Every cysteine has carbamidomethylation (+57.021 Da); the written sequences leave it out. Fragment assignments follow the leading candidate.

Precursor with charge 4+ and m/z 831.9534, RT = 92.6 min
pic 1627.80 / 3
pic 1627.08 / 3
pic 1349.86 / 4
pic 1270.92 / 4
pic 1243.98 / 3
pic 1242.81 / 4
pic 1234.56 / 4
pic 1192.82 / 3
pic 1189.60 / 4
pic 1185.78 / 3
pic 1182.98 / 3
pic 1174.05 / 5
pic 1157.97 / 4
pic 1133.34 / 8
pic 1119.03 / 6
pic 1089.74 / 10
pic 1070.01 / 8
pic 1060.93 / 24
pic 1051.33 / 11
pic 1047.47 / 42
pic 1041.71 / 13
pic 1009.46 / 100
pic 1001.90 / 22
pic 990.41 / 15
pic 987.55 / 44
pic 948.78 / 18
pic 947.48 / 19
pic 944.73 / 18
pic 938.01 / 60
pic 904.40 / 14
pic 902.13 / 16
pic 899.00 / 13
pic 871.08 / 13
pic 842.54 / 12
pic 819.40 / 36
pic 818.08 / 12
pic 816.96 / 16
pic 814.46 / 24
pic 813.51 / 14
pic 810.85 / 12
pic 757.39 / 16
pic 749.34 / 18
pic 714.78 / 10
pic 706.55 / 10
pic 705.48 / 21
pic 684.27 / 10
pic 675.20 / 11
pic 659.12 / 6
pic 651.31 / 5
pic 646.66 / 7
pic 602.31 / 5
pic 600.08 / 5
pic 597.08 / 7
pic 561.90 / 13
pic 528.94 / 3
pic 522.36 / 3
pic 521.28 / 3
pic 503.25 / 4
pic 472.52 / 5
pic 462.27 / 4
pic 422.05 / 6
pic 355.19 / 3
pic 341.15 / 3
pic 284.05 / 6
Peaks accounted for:
b2-NH3: 284.05
b3-NH3: 341.15
y4: 462.27
y9^2+: 472.52
y10^2+: 528.94
y7: 705.48
y7 isotope: 706.55
y14^2+: 749.34
b20^3+: 757.39
y8: 842.54
y17^2+: 899.00
y25^3+: 904.40
y26^3+: 947.48
y18^2+: 948.78
b29^3+: 1051.33
y20^2+: 1070.01
y12: 1270.92
Likeliest peptide: WNGQETTLTRELVDGKLILTLTHGSVVSTR
Estimated confidence: confident
Elemental formula: C145H242N42O47
Calculated monoisotopic mass: 3323.7838 Da
Precursor error: +0.2 ppm
Intensity explained: 22%
Precursor neutral mass: 3323.784 Da
Order taken from the database: W1-Q4, T6-R10, E11-L12, D14-K16, L19-T20, G24-V26, V27-T29

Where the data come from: Enzyme: trypsin. The fragment scans are low resolution (about ±0.5 m/z).